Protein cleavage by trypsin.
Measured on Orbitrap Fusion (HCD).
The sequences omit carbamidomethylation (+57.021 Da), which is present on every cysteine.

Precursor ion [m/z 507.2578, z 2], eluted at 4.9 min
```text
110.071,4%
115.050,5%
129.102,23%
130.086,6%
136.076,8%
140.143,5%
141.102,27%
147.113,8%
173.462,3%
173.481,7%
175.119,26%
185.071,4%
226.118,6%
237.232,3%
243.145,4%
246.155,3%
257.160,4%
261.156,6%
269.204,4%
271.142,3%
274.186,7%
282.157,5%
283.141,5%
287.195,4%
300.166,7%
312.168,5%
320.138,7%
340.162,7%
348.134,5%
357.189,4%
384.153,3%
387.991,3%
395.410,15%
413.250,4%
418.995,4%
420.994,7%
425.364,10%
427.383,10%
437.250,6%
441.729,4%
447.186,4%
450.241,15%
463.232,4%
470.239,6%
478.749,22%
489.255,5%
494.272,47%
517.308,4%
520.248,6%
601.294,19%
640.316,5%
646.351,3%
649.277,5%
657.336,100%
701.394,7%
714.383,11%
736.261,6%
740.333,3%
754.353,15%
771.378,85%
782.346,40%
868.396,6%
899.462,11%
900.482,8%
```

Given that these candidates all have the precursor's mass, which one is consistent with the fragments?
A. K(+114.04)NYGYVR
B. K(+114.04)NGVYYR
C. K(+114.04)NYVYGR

A = K(+114.04)NYGYVR.

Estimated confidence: high, 90%
Assigned peaks: [(175.12, "y_1"), (274.19, "y_2"), (437.25, "y_3"), (494.27, "y_4"), (657.34, "y_5"), (771.38, "y_6"), (357.19, "b_2"), (520.25, "b_3"), (740.33, "b_5"), (257.16, "y_2-NH3"), (754.35, "y_6-NH3"), (340.16, "b_2-NH3"), (384.15, "int. YGY"), (136.08, "imm Y")]